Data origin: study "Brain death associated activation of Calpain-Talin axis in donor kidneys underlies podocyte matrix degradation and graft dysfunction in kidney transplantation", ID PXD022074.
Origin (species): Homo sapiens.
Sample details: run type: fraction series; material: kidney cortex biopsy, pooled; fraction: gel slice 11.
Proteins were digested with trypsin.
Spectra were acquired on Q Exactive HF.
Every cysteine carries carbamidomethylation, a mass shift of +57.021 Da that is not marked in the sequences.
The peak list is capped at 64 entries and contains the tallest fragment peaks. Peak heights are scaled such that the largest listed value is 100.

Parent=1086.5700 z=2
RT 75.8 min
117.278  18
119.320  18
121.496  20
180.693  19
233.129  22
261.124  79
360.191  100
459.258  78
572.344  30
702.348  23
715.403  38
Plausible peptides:
1) [Acetyl]-AFVVLASQFLSHDPEQLTK | tentative, 40%
Fragment assignments: 233.129 a2, 261.124 b2, 360.191 b3, 459.258 b4, 572.344 b5, 715.403 y6